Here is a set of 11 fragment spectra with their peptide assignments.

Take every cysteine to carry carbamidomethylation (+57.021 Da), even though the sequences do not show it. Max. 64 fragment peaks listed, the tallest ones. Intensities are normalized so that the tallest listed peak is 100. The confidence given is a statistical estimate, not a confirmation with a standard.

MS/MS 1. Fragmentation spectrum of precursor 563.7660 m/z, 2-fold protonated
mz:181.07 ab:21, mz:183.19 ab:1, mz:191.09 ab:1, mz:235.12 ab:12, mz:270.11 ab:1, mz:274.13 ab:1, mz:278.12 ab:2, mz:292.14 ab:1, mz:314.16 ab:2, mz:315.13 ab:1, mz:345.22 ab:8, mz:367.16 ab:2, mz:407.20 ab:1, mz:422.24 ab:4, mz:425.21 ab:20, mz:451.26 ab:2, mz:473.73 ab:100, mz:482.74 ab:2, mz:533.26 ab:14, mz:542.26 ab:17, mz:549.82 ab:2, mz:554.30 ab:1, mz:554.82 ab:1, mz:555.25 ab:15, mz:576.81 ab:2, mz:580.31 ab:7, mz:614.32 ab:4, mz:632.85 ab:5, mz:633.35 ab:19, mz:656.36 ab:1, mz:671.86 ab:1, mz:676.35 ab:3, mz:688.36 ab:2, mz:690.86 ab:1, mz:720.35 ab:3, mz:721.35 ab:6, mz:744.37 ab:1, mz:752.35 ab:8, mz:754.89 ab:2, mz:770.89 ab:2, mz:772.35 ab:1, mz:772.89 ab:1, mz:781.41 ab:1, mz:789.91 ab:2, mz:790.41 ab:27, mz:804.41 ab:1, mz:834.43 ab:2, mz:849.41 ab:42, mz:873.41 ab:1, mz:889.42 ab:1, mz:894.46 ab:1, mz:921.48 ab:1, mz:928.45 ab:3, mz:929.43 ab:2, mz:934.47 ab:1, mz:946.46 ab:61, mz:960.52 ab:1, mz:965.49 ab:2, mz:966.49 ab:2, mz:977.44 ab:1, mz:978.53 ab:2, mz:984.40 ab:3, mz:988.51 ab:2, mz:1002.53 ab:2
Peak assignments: 473.73: y8^2+, 946.46: y8, 849.41: y7, 181.07: b1, 425.21: y7^2+, 555.25: precursor-17^2+, 752.35: y6, 580.31: y4, 928.45: y8-18, 929.43: y8-17, 451.26: y3, 278.12: b2, 367.16: PPGD internal, 270.11: PGD internal
Peptide candidates:
#1 [Carbamyl]-HPPGDEIYR (0.98)
Precursor error: -2.5 ppm

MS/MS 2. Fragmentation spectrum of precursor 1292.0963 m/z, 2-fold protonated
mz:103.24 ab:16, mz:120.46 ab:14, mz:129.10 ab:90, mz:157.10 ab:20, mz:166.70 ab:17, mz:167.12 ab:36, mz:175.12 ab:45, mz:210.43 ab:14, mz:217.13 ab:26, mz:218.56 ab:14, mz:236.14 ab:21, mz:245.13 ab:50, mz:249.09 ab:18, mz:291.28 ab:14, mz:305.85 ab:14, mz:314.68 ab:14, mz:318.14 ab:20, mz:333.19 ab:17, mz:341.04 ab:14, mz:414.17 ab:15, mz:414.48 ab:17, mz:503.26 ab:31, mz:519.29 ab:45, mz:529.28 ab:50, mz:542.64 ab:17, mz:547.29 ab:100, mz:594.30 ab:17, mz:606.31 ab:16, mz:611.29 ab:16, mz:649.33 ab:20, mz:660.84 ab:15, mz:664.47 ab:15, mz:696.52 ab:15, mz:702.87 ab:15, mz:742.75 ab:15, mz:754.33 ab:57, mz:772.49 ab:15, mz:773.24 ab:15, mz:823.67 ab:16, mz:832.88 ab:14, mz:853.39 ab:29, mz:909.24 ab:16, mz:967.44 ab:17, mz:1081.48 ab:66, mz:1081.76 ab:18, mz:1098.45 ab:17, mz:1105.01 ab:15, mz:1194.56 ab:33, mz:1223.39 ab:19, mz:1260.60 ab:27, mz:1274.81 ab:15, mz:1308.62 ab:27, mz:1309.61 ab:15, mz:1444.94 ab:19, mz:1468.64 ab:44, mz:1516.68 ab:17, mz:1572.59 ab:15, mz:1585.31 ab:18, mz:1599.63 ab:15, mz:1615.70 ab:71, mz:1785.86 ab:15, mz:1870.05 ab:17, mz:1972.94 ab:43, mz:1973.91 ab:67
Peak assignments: 547.29: b5-64, 1615.70: y13, 1081.48: y9, 754.33: y6, 245.13: y2-17, 175.12: y1, 1468.64: y12, 1972.94: y16, 1194.56: y10, 853.39: y7, 1308.62: y11, 333.19: y3, 967.44: y8, 594.30: y5, 611.29: b5
Peptide candidates:
#1 KFSTM[Oxidation]PFLFCNINNVCNFASR (0.99)
Precursor error: -3.4 ppm

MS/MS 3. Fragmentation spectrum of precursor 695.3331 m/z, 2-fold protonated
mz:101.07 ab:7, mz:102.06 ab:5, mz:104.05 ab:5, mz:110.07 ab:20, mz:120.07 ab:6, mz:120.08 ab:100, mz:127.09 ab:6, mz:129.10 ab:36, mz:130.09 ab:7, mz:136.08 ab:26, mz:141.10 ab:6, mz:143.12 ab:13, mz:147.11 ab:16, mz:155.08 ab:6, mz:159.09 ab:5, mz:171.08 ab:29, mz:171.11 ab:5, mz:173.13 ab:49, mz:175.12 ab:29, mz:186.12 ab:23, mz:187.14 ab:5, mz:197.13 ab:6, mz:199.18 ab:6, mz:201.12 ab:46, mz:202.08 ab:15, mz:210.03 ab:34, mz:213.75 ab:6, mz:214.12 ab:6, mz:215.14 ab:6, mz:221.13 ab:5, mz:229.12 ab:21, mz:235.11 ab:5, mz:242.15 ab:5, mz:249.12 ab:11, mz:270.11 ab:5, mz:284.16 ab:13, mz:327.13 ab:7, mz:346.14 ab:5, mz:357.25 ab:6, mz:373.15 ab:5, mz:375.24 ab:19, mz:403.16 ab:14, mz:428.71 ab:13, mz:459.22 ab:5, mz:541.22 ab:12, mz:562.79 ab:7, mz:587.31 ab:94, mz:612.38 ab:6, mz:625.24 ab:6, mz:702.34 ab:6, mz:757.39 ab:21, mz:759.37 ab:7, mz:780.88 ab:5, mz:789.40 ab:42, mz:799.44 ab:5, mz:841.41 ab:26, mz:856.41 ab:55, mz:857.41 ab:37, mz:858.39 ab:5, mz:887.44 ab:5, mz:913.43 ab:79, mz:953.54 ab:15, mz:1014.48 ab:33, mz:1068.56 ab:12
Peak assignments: 120.08: imm(F), 587.31: y5, 913.43: y9, 856.41: y8, 201.12: a2, 1014.48: y10, 175.12: y1, 229.12: b2, 375.24: y3, 428.71: y8^2+, 249.12: FT internal, 327.13: GPGD internal, 759.37: y7, 155.08: GP internal, 127.09: GP-28 internal, 702.34: y6, 270.11: PGD internal, 459.22: b4-18, 221.13: FT-28 internal
Peptide candidates:
#1 LN[Deamidated]FTGPGDPDSIR (0.99)
Precursor error: -4.0 ppm

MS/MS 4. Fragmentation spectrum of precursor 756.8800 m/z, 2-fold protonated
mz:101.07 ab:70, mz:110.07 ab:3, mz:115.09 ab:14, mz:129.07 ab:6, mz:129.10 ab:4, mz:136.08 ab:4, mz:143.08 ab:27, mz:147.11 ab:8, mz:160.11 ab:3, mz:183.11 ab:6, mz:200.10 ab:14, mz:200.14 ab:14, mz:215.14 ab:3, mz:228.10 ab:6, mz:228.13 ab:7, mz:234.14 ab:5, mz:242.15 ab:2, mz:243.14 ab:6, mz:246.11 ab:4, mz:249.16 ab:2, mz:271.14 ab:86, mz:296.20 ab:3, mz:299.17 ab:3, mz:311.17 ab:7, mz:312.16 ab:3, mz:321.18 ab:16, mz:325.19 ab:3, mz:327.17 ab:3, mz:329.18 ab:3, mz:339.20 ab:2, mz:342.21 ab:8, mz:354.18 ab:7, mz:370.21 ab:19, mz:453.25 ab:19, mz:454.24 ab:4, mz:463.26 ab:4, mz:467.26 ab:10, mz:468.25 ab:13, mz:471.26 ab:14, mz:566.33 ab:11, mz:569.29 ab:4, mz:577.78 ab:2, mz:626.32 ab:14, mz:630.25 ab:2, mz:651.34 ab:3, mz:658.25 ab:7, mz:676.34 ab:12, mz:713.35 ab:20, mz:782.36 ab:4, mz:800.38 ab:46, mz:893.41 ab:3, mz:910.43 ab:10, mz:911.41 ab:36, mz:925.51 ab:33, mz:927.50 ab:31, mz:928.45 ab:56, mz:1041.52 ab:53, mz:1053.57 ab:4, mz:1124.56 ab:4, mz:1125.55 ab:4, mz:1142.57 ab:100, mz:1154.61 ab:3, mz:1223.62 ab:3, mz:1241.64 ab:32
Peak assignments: 1142.57: y11, 271.14: b3, 101.07: imm(Q), 928.45: y9, 1041.52: y10, 800.38: y8, 911.41: y9-17, 1241.64: y12, 143.08: b2, 713.35: y7, 453.25: b5-18, 370.21: b4, 321.18: y3, 471.26: b5, 200.14: QV-28 internal, 200.10: AQ internal, 115.09: a2, 626.32: y6, 468.25: y4, 676.34: y13-18^2+, 566.33: b6-18, 910.43: y9-18, 342.21: a4, 147.11: y1, 228.13: QV internal, 311.17: QVT-18 internal, 228.10: SGT-18 internal, 243.14: a3, 234.14: y2, 782.36: y8-18, 1125.55: y11-17, 569.29: y5, 1124.56: y11-18, 129.10: y1-18, 246.11: SGT internal, 215.14: TI internal, 1223.62: y12-18, 329.18: QVT internal, 299.17: AQV internal, 242.15: IQ internal
Peptide candidates:
#1 AAQVTIQSSGTFSSK picked at isotope +1 (0.90)

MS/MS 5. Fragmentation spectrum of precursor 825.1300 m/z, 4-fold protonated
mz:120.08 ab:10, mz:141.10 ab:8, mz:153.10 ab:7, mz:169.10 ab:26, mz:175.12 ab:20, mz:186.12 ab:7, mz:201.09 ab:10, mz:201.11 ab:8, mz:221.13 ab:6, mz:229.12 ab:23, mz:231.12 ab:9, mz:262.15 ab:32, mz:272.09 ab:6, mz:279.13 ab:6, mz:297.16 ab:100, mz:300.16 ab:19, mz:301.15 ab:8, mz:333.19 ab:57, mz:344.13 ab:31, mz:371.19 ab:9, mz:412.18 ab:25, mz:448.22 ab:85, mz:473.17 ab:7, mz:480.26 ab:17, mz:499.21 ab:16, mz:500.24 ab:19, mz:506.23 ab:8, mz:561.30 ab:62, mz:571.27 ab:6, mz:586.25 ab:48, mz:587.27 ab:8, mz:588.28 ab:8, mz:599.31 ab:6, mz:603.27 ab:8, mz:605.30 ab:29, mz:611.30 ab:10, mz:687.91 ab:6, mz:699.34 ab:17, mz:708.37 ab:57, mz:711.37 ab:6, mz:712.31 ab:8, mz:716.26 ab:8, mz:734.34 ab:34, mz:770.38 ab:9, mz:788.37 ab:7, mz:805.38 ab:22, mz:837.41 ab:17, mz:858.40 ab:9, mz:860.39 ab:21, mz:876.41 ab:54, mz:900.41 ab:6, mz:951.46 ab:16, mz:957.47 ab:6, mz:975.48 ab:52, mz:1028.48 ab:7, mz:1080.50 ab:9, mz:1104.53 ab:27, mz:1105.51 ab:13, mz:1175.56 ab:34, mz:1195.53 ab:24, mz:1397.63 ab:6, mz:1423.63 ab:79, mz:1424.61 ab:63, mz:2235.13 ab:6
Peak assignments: 297.16: PAQ internal, 448.22: y4, 1423.63: y12, 561.30: y5, 708.37: y6, 333.19: y3, 876.41: b8, 975.48: b9, 1175.56: b11, 734.34: b6, 262.15: y2, 344.13: PMD internal, 605.30: b5, 1104.53: b10, 169.10: PA internal, 412.18: DPAQ internal, 1195.53: y10, 229.12: VE internal, 805.38: b7, 860.39: y15^2+, 175.12: y1, 300.16: VEA internal, 837.41: y7, 951.46: y8, 120.08: imm(F), 201.09: EA internal, 858.40: b8-18, 231.12: b2-18, 1080.50: y9, 371.19: VEAA internal, 506.23: b4, 712.31: y12^2+, 141.10: PA-28 internal, 716.26: PMDENE internal, 473.17: PMDE internal, 221.13: a2, 957.47: b9-18
Peptide candidates:
#1 FTEQVEAAVEALSSDPAQPMDENEFIDASR picked at isotope +1 (0.90)

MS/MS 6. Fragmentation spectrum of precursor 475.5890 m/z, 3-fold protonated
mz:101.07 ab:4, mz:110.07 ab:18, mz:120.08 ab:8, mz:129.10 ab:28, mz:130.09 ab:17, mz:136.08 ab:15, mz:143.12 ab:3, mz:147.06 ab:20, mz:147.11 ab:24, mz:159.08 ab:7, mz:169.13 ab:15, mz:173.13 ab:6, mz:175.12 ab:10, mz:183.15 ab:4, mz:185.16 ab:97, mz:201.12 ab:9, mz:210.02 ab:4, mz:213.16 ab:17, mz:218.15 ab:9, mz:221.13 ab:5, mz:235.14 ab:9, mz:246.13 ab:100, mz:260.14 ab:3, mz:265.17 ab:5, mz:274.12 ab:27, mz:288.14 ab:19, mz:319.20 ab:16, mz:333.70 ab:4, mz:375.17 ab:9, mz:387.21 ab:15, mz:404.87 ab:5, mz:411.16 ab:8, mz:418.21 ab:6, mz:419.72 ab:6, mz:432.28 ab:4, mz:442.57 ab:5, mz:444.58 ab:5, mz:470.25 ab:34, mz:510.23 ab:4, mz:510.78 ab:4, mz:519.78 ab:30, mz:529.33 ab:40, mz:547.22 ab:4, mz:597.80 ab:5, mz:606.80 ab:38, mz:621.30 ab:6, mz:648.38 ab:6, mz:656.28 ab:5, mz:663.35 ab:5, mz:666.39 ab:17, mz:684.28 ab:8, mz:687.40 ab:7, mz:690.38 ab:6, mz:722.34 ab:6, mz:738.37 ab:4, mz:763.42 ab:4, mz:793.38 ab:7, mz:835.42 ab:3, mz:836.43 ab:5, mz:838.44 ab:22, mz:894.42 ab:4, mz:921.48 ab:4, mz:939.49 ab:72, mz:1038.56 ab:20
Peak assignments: 939.49: y9, 529.33: y5, 470.25: y9^2+, 519.78: y10^2+, 129.10: y1-18, 147.11: y1, 838.44: y8, 1038.56: y10, 110.07: imm(H), 666.39: y6, 130.09: y1-17, 319.20: y3, 387.21: b3, 201.12: y2-17, 218.15: y2, 411.16: TGDH internal, 159.08: TG internal, 648.38: y6-18, 419.72: y8^2+, 265.17: y5^2+, 432.28: y4, 510.78: y10-18^2+, 921.48: y9-18, 333.70: y6^2+
Peptide candidates:
#1 [Carbamyl]-VIMVTGDHPITAK (0.98)
Precursor error: -2.9 ppm

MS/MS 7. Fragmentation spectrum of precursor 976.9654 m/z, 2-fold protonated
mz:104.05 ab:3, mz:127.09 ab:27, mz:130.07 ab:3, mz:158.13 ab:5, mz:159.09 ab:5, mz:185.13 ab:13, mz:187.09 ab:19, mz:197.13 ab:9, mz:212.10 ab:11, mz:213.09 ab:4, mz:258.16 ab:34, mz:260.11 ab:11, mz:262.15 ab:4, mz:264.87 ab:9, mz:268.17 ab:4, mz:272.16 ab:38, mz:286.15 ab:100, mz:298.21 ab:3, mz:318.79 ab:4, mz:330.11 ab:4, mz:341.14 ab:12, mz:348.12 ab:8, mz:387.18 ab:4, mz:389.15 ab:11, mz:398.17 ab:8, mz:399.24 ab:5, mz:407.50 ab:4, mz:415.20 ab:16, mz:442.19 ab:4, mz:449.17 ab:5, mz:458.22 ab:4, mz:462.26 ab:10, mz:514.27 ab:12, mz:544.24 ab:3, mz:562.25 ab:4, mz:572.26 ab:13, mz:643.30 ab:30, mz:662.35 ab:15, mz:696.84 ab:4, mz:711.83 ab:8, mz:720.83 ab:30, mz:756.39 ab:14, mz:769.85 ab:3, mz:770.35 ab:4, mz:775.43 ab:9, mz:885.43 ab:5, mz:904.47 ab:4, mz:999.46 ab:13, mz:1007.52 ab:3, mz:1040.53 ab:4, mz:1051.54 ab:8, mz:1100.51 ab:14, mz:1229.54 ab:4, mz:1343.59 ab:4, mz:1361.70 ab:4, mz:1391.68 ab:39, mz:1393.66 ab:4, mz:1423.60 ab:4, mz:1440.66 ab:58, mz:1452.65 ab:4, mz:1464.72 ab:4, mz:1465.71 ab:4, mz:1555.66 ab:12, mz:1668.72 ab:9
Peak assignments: 1391.68: y12, 662.35: y6, 462.26: y4, 197.13: b2-18, 775.43: y7, 1051.54: y9, 262.15: y2, 268.17: b3-18, 904.47: y8, 562.25: b5, 544.24: b5-18, 104.05: imm(M)
Peptide candidates:
#1 LTAEM[Oxidation]PDQFEIAETVSR (0.90)
Precursor error: -1.8 ppm

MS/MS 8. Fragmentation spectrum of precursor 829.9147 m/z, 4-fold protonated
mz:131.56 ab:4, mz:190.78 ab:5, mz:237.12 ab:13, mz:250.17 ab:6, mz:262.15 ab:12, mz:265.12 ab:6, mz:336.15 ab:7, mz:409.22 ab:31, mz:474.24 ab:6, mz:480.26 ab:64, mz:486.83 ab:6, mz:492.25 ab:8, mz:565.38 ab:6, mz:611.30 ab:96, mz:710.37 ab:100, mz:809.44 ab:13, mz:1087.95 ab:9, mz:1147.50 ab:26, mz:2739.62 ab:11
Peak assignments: 710.37: y6, 611.30: y5, 480.26: y4, 409.22: y3, 237.12: a2, 809.44: y7, 262.15: y2, 492.25: b5, 336.15: b3, 265.12: b2, 474.24: b5-18
Peptide candidates:
#1 TYAGVVNSQLSQLPPHSIDQGAEDVVMAFSR (0.90)
Precursor error: +3.1 ppm

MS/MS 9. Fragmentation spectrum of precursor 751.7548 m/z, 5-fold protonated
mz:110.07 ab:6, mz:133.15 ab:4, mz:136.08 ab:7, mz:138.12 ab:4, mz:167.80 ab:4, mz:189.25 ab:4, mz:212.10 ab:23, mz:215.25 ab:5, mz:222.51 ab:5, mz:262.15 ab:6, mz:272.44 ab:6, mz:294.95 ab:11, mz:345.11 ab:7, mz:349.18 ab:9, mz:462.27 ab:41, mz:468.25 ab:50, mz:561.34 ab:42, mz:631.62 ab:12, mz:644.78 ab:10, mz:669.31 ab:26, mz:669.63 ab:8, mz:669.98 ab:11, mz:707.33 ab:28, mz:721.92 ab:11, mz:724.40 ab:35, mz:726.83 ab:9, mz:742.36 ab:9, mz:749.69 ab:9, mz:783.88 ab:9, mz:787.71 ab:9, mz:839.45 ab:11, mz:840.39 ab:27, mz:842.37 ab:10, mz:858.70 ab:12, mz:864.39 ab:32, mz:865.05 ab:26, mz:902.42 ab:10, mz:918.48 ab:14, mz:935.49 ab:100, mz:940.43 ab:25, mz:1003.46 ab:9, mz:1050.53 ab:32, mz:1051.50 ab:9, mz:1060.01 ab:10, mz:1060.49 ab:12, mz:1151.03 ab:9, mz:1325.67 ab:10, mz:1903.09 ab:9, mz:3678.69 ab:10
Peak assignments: 935.49: y8, 468.25: y8^2+, 561.34: y5, 462.27: y4, 724.40: y6, 864.39: b24^3+, 1050.53: y9, 840.39: b15^2+, 669.31: b12^2+, 940.43: b26^3+, 212.10: NP internal, 918.48: y8-17, 1060.01: b19^2+, 842.37: b8, 787.71: b22^3+, 1051.50: b19-17^2+, 1003.46: b18^2+, 349.18: y3, 726.83: b13^2+, 749.69: b20^3+, 136.08: imm(Y), 345.11: GGDD internal, 110.07: imm(H), 262.15: y2
Peptide candidates:
#1 HGGYKPSDEHKTDLNPDNLQGGDDLDPNYVLSSR picked at isotope +1 (0.85)

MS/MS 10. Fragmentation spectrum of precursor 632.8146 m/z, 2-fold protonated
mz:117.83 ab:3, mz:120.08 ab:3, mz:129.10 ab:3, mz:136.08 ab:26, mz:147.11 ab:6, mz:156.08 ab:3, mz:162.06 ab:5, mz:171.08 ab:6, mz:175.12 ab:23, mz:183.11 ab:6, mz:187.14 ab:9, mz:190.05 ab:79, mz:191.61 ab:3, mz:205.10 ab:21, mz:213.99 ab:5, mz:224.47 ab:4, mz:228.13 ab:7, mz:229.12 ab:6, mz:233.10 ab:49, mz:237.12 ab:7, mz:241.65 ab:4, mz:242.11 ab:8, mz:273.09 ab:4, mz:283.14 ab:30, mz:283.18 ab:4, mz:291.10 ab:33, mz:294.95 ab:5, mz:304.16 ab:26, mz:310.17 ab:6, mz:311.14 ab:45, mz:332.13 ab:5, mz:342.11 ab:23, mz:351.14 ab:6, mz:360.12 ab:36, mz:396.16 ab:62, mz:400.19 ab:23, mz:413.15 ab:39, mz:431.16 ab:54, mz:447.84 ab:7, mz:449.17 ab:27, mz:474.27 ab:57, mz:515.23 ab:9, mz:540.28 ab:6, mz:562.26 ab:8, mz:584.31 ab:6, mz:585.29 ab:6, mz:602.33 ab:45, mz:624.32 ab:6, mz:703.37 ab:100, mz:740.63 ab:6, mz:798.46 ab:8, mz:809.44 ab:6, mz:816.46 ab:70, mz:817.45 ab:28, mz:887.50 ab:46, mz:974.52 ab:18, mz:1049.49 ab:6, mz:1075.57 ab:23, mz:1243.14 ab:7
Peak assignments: 703.37: y6, 190.05: b1, 816.46: y7, 474.27: y4, 431.16: b4-18, 887.50: y8, 602.33: y5, 360.12: b3-18, 291.10: b2, 449.17: b4, 304.16: y2, 1075.57: y10, 175.12: y1, 974.52: y9, 562.26: b5, 162.06: a1, 273.09: b2-18
Peptide candidates:
#1 [Acetyl]-M[Oxidation]TSALTQGLER (0.99)
Precursor error: +1.4 ppm

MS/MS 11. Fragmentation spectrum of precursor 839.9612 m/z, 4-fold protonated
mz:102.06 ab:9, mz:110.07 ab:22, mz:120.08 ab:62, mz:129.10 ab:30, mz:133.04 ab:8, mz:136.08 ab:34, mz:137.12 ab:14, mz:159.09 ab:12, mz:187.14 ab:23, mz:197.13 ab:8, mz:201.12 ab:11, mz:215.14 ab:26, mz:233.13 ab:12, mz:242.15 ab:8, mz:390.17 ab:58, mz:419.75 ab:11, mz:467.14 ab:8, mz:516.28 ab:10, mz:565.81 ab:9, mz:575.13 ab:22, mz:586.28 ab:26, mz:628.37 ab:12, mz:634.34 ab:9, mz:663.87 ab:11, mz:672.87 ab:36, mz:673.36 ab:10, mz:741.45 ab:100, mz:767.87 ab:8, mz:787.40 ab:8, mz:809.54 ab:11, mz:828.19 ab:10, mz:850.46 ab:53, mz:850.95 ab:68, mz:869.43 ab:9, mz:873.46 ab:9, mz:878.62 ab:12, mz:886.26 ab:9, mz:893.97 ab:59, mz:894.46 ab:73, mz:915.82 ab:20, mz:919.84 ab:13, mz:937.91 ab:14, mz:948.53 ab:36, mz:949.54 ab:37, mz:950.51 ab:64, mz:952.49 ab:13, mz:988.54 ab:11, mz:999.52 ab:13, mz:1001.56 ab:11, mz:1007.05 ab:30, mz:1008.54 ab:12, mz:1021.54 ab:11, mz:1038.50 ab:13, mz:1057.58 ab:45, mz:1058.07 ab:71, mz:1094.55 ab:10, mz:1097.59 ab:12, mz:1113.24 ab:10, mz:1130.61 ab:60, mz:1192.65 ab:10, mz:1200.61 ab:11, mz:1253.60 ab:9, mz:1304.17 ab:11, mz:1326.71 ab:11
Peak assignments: 741.45: b7, 894.46: y15^2+ isotope, 950.51: y16^2+, 120.08: imm(F), 1130.61: b10, 893.97: y15^2+, 390.17: PYE internal, 850.46: y14^2+, 1057.58: y18^2+, 949.54: y8 isotope, 948.53: y8, 672.87: b12^2+, 136.08: imm(Y), 1007.05: y17^2+, 129.10: y1-18, 215.14: IT internal, 187.14: IT-28 internal, 110.07: imm(H), 628.37: b6, 1001.56: b9, 201.12: y5^3+, 419.75: b8^2+, 663.87: b12-18^2+, 1326.71: b12-18, 1192.65: y10, 102.06: imm(E), 565.81: b10^2+, 133.04: imm(C(cam)), 197.13: IT-18 internal
Peptide candidates:
#1 KGELSIIPYEITLLSPCLHMLPHLHFGLK (0.90)
Precursor error: -0.9 ppm

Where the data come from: Organism of origin: Homo sapiens. Proteolytic enzyme: trypsin. Tandem mass spectra were obtained by HCD.